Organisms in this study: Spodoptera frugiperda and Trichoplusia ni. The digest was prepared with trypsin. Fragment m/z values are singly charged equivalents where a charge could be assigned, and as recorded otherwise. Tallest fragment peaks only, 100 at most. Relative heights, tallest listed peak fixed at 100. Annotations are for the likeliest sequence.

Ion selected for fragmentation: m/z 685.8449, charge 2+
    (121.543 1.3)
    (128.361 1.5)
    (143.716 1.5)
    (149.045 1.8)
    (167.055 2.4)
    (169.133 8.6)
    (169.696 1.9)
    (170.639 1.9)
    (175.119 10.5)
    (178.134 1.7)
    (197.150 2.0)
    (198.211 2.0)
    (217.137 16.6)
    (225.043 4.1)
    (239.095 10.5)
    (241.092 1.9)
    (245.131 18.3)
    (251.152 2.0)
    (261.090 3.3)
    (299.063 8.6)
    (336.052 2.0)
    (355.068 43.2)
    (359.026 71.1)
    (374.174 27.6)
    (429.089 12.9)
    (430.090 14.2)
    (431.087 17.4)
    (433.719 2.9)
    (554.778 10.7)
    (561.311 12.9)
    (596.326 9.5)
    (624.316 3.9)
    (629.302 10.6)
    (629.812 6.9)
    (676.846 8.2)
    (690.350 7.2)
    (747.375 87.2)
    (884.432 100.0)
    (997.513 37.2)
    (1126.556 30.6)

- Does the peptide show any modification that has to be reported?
  No, none.

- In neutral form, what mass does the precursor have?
  It is 1369.675 Da, since (m/z − 1.00728) × 2 gives that value.

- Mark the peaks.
  y1	175.119
a2	217.137
b2	245.131
internal LH	251.152
internal ME	261.090
b3	374.174
y9-H2O++	433.719
y11-H2O++	554.778
y6	561.311
b5	624.316
y12++	629.302
parent-H2O++	676.846
y7	690.350
y8	747.375
y9	884.432
y10	997.513
y11	1126.556

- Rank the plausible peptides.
  LMELHGEGGSGKR (prob. 99%)

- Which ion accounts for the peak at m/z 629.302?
  The peak at m/z 629.302 is y12++: the last 12 residues (MELHGEGGSGKR), charge 2+.

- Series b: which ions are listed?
  b2, b3 and b5.

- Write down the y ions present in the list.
  y1, y6, y7, y8, y9, y10, y11 and y12.

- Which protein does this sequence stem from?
  Small ribosomal subunit protein eS1 (Q95V35, Spodoptera frugiperda), residues 231 to 243.